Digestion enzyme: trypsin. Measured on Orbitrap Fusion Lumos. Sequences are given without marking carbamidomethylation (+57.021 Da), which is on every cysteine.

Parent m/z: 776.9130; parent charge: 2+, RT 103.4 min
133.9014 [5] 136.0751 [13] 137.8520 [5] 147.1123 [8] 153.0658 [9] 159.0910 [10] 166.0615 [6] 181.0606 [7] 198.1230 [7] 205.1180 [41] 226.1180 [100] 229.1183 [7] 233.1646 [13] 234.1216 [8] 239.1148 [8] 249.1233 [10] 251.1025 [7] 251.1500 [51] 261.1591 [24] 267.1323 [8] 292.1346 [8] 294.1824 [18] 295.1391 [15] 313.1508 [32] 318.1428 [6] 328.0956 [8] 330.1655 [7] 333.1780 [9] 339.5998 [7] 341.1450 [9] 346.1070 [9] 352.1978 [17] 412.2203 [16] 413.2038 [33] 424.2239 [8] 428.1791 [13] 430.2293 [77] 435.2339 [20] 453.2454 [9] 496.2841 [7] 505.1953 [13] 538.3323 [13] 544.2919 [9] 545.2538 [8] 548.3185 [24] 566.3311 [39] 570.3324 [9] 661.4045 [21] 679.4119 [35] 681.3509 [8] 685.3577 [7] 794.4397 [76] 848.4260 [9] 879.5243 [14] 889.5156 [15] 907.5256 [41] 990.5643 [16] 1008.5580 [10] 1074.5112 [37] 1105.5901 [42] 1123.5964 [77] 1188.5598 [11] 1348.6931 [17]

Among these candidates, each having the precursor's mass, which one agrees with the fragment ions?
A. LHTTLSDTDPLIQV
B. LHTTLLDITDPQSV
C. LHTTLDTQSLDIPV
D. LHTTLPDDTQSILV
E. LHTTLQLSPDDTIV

B: LHTTLLDITDPQSV.

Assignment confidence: confident
Peak labels: int PQ (226.12); y4 (430.23); b10 (1123.60); b7 (794.44); b2 (251.15); b10-H2O (1105.59); y2 (205.12); b8 (907.53); b5 (566.33); b6 (679.41); y4-NH3 (413.20); int PQS (313.15); b5-H2O (548.32); b6-H2O (661.40); b4-H2O (435.23); b3 (352.20); b9-H2O (990.56); y4-H2O (412.22); int PQS-H2O (295.14); b8-H2O (889.52); a8 (879.52); a5 (538.33); int DPQS (428.18); int DPQ (341.15); b4 (453.25); y3 (333.18); int HT (239.11); y5 (545.25); int PQ-CO (198.12); int DIT (330.17); int LD (229.12)